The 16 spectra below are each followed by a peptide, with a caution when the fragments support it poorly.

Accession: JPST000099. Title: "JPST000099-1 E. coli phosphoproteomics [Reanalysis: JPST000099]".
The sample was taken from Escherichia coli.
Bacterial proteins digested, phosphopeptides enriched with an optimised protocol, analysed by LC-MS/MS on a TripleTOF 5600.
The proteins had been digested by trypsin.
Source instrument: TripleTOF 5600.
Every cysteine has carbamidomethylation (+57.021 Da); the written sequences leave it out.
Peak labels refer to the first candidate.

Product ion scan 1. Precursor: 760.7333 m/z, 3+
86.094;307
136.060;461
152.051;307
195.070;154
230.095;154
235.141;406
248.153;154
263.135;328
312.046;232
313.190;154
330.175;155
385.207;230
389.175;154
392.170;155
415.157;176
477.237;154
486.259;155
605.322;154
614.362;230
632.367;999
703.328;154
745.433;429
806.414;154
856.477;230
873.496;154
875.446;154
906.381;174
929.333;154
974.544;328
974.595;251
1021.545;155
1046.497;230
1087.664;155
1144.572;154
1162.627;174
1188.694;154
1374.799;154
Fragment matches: y(6) at 632.367, y(7) +L at 745.433, y(8) +Q at 873.496, y(9) +T at 974.544, y(11) +TL at 1188.694, b(2) +VY at 263.135, y(6)-H2O at 614.362, y(8)-NH3 at 856.477, a(2) at 235.141, int(LAAE) at 385.207, L/I immonium at 86.094
Top hit: VYELAGDSAWTLTQLAAELTK
Certainty: 90%
Calculated mass: 2279.1685 Da
Precursor mass error: +4.2 ppm
Organism: Escherichia coli
Observed mass: 2279.178 Da

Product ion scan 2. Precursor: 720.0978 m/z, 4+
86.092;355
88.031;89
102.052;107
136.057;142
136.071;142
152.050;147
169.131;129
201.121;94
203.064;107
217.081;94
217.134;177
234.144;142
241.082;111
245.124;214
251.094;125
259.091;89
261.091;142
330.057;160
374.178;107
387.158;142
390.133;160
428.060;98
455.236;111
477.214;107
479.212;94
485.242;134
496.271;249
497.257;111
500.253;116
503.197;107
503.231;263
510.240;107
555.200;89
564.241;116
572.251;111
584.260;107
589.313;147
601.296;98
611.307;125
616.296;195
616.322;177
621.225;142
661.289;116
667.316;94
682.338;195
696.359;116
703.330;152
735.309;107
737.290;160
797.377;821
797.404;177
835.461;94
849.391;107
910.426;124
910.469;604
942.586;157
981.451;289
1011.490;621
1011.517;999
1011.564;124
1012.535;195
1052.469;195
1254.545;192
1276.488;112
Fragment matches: y(2) +SK at 234.144, y(4) +YV at 496.271, y(5) +D at 611.307, y(6) +A at 682.338, y(7) +D at 797.377, y(8) +I at 910.469, y(9) +T at 1011.490, b(3) +LME at 374.178, b(5) +EI at 616.296, b(6) +S at 703.330, b(9) +YDA at 1052.469, y(9)-H2O²⁺ at 497.257, a(2) at 217.134, int(MEE) at 390.133, int(ISYD) at 479.212
Top hit: LMEEISYDASDLSGQNITIDADYVSK
Certainty: 90%
Calculated mass: 2876.3274 Da
Precursor mass error: +12.1 ppm
Organism: Escherichia coli
Observed mass: 2876.362 Da

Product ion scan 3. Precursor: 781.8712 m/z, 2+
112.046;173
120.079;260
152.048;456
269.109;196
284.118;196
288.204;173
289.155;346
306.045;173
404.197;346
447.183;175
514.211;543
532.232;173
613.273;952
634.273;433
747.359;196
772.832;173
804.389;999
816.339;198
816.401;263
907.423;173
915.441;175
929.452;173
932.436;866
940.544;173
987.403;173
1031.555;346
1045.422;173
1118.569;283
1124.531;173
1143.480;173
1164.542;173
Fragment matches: y(3) +DNR at 404.197, y(5) +TE at 634.273, y(6) +I at 747.359, y(7) +G at 804.389, y(8) +Q at 932.436, b(8) at 929.452, b(4)-H2O at 514.211, b(5)-H2O at 613.273, F immonium at 120.079
Top hit: [Gln->pyro-Glu]-QWFSVQGITEDNR
Certainty: 90%
Calculated mass: 1561.7161 Da
Precursor mass error: +7.5 ppm
Organism: Escherichia coli
Observed mass: 1561.728 Da

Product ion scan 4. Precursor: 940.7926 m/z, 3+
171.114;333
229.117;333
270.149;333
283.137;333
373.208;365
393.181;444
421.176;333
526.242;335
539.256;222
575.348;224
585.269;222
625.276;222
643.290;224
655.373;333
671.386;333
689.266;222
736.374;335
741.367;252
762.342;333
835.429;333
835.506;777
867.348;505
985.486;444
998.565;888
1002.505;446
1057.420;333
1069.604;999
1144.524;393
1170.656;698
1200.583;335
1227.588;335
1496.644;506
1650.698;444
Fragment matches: y(5) at 575.348, y(7) +FL at 835.506, y(8) +Y at 998.565, y(9) +A at 1069.604, y(10) +T at 1170.656, y(21)²⁺ at 1200.583, b(4) at 421.176, b(11) at 1144.524, b(15) at 1650.698, y(6)-NH3 at 671.386, b(12)-H2O at 1227.588, a(4) at 393.181, int(YFLD) at 539.256
Top hit: TDGFVITHGTDTM[Oxidation]EETAYFLDLTVK
Certainty: 90%
Calculated mass: 2819.3211 Da
Precursor mass error: +12.3 ppm
Organism: Escherichia coli
Observed mass: 2819.356 Da

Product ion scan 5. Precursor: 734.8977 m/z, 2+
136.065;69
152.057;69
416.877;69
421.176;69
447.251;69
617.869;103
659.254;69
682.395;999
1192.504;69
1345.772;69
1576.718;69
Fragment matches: y(5) at 682.395
Top hit: QSLNTDKEHLRK
Certainty: 60%
Observed mass: 1467.781 Da

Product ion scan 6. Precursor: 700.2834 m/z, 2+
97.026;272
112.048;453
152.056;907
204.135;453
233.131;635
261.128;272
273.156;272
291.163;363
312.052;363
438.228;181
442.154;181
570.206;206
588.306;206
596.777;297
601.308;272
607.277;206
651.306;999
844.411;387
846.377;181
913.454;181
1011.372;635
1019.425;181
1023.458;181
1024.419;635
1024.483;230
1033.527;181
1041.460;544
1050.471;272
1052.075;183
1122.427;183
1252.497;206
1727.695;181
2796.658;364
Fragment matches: y(2) +GK at 204.135, y(3) +S at 291.163, y(4) +F at 438.228, y(5) +Y at 601.308, y(8) +S[Phospho]NE at 1011.372, b(2) +M[Oxidation]L at 261.128, y(3)-H2O at 273.156, y(9)-H3PO4 at 1041.460, y(9)-NH3 at 1122.427, a(2) at 233.131, prec-H3PO4²⁺ at 651.306
Top hit: M[Oxidation]LQS[Phospho]NEYFSGK
Certainty: 85%
Other candidates: M[Oxidation]LQSNEY[Phospho]FSGK 10%
Calculated mass: 1398.5527 Da
Precursor mass error: -0.3 ppm
Organism: Escherichia coli
Observed mass: 1398.552 Da

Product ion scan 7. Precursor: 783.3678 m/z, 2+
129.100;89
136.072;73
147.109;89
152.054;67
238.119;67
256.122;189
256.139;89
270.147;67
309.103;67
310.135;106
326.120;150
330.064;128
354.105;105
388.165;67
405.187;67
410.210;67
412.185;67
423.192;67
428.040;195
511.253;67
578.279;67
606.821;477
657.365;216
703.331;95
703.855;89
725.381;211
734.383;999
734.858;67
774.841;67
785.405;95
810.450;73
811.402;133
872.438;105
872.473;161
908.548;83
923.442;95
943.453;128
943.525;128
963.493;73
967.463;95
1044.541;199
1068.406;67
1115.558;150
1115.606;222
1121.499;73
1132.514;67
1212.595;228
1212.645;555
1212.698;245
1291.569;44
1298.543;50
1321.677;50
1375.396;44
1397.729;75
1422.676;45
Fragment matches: y(5) at 657.365, y(6) +Q at 785.405, y(7) +S at 872.438, y(9) +TA at 1044.541, y(10) +A at 1115.558, y(11) +P at 1212.645, y(11)²⁺ at 606.821, b(3) +T[Phospho]AT at 354.105, b(9)-H3PO4 at 811.402, prec-H3PO4²⁺ at 734.383, prec-NH3²⁺ at 774.841, int(ATP) at 270.147, int(FYT) at 412.185, int(FYTV) at 511.253
Top hit: T[Phospho]ATPATASQFYTVK
Certainty: 80%
Other candidates: TAT[Phospho]PATASQFYTVK 10%
Organism: Escherichia coli
Observed mass: 1564.721 Da

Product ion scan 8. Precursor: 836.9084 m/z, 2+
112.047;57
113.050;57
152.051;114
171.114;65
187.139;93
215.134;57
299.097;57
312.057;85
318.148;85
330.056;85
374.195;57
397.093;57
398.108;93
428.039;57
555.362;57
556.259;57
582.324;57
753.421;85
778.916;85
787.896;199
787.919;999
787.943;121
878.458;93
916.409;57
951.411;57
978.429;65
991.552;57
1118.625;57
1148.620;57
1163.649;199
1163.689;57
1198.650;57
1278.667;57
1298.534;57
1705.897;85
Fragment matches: y(7) at 878.458, y(8) +L at 991.552, y(10) +TA at 1163.649, y(10)²⁺ at 582.324, b(8) at 951.411, b(3)-H3PO4 at 299.097, prec-H3PO4²⁺ at 787.919
Top hit: S[Phospho]NDITALRPYLSDK
Certainty: 90%
Calculated mass: 1671.7869 Da
Precursor mass error: +9.2 ppm
Organism: Escherichia coli
Observed mass: 1671.802 Da

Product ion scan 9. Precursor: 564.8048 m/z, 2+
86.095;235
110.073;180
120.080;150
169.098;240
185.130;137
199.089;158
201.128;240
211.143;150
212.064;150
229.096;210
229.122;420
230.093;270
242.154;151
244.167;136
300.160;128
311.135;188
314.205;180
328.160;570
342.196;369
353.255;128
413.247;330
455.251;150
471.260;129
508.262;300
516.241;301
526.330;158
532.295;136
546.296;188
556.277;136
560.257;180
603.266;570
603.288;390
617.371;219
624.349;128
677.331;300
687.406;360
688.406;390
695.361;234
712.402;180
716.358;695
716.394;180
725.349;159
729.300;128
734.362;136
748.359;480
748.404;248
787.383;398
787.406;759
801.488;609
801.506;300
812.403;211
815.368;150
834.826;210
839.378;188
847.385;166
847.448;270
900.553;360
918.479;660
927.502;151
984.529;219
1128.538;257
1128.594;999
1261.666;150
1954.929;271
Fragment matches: y(4) at 516.241, y(5) +S at 603.266, y(6) +L at 716.358, y(7) +A at 787.383, b(2) +DL at 229.122, b(3) +L at 342.196, b(4) +A at 413.247, b(5) +L at 526.330, a(3) at 314.205, prec-NH3²⁺ at 556.277, prec at 1128.594, L/I immonium at 86.095
Top hit: DLLALSPEDR
Certainty: 90%
Calculated mass: 1127.5823 Da
Precursor mass error: +11.3 ppm
Organism: Escherichia coli
Observed mass: 1127.595 Da

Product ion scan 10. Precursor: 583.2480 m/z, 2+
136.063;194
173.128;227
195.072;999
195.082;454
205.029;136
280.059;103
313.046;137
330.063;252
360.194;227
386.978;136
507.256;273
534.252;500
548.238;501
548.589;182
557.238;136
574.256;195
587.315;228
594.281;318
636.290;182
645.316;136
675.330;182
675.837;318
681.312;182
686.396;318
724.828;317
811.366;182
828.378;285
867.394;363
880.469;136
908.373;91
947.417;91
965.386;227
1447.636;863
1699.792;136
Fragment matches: y(5) at 507.256, y(6) +S at 594.281, y(7) +S at 681.312, y(8) +F at 828.378, y(8)-NH3 at 811.366, y(9)-H2O at 867.394, prec-H3PO4²⁺ at 534.252
Top hit: S[Phospho]IGFSSSSTGR
Certainty: 80%
Other candidates: SIGFS[Phospho]SSSTGR 10%
Organism: Escherichia coli
Observed mass: 1164.481 Da

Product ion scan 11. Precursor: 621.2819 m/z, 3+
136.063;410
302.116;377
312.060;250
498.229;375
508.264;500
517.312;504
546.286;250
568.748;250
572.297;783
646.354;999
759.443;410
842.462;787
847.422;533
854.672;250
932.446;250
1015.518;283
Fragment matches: y(4) at 517.312, y(5) +E at 646.354, y(6) +I at 759.443, y(7)-H2O at 842.462, y(9)-H2O²⁺ at 572.297, int(DW) at 302.116
Top hit: EAEY[Phospho]KDWTIEQITR
Certainty: 35%
Other candidates: EAEYKDWT[Phospho]IEQITR 25%
Observed mass: 1860.824 Da

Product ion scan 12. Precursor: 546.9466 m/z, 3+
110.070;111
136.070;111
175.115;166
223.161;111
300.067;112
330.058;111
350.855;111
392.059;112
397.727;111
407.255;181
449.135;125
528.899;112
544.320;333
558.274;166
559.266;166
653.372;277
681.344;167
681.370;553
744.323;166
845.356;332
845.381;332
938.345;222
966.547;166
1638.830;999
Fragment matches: y(4) at 558.274, y(6) +AD at 744.323, y(7) +T at 845.381, b(3) +HLR at 407.255, b(4) +H at 544.320, b(5) +H at 681.370, b(6)²⁺ +I at 397.727, b(8) +TA at 966.547, a(2) at 223.161, prec at 1638.830, H immonium at 110.070
Top hit: HLRHHITADGYYR
Certainty: 99%
Calculated mass: 1637.8175 Da
Precursor mass error: +0.3 ppm
Organism: Escherichia coli
Observed mass: 1637.818 Da

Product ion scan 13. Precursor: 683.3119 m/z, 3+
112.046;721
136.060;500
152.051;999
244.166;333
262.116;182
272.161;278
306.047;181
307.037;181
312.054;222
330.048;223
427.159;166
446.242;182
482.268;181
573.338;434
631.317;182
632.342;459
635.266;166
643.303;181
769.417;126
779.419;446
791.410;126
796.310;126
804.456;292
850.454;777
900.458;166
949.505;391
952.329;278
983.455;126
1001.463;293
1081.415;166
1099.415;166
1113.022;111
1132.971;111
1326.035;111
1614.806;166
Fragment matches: y(5) at 632.342, y(6) +F at 779.419, y(7) +A at 850.454, y(8) +V at 949.505, b(8) at 952.329, b(9) +F at 1099.415, b(9)-H2O at 1081.415, int(AFNL) at 446.242
Top hit: EQGLNS[Phospho]ENFVAFNLTER
Certainty: 90%
Calculated mass: 2046.9048 Da
Precursor mass error: +4.4 ppm
Organism: Escherichia coli
Observed mass: 2046.914 Da

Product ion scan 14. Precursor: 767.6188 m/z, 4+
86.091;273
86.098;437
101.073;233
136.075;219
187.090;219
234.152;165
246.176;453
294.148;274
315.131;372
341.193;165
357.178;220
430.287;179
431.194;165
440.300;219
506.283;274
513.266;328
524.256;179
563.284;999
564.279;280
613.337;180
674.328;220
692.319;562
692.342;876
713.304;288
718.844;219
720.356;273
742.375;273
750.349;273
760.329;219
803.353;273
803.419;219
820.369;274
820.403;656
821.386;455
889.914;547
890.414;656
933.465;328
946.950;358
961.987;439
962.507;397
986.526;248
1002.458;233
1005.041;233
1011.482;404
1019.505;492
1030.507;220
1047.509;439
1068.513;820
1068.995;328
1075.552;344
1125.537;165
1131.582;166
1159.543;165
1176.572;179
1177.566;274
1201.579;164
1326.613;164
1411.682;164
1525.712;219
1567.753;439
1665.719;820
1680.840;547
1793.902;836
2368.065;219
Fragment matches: y(2) +VK at 246.176, y(5) +GME at 563.284, y(6) +E at 692.319, y(7) +Q at 820.403, y(8) +L at 933.465, y(9) +N at 1047.509, y(9)²⁺ at 524.256, y(10) +E at 1176.572, b(4) at 440.300, b(14) at 1665.719, b(15)²⁺ +L at 889.914, b(17)³⁺ +LE at 674.328, y(7)-NH3 at 803.353, y(9)-NH3 at 1030.507, y(10)-NH3 at 1159.543, b(13)-H3PO4²⁺ at 720.356, b(13)-H2O²⁺ at 760.329, b(14)-H3PO4 at 1567.753, b(15)-H3PO4 at 1680.840, b(16)-H3PO4 at 1793.902, b(17)-H3PO4²⁺ at 961.987, b(17)-NH3²⁺ at 1002.458, b(19)-H3PO4²⁺ at 1075.552, int(QEG) at 315.131, int(DQL) at 357.178, L/I immonium at 86.098, b(15)²⁺+i at 890.414
Top hit: RAVIES[Phospho]ENSAERDQLLENLQEGMEVK
Certainty: 70%
Other candidates: RAVIESENS[Phospho]AERDQLLENLQEGMEVK 15%
Organism: Escherichia coli
Observed mass: 3066.446 Da

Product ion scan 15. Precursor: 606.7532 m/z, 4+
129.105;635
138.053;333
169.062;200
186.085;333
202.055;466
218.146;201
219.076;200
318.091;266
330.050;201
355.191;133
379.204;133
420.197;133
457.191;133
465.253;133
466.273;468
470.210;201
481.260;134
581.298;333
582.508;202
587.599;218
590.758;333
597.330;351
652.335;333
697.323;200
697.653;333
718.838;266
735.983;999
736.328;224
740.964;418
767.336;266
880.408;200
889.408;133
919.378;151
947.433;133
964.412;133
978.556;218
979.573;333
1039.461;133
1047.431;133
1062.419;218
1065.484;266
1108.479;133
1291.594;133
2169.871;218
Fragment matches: y(4) at 466.273, y(5) +D at 581.298, y(6) +A at 652.335, y(9) +S[Phospho]QD at 1062.419, y(15)²⁺ at 880.408, y(19)³⁺ at 735.983, y(10)-H3PO4 at 1065.484, y(13)-H3PO4²⁺ at 718.838, prec-CH4SO⁴⁺ at 590.758
Top hit: AM[Oxidation]SDDEPKQDKTS[Phospho]QDADFTAK
Certainty: 75%
Other candidates: AM[Oxidation]SDDEPKQDKT[Phospho]SQDADFTAK 15%
Organism: Escherichia coli
Observed mass: 2422.984 Da

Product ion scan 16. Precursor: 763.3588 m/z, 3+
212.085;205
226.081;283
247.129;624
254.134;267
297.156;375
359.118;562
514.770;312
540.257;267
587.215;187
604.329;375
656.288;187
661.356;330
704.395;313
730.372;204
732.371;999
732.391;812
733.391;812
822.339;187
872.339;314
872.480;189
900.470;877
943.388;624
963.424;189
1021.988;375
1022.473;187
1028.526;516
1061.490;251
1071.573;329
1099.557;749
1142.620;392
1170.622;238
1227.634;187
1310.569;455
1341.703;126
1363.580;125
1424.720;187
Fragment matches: y(2) +LD at 247.129, b(5) at 604.329, b(7) +GA at 732.371, b(9) +PA at 900.470, b(10) +Q at 1028.526, b(10)²⁺ at 514.770, b(11) +A at 1099.557, b(12) +A at 1170.622, b(13) +G at 1227.634, a(9) at 872.480, a(11) at 1071.573, int(PAQ) at 297.156, int(DNE) at 359.118
Top hit: YNRVAGAPAQAAGNNDLDNELD
Certainty: 90%
Calculated mass: 2287.0465 Da
Precursor mass error: +3.5 ppm
Organism: Escherichia coli
Observed mass: 2287.055 Da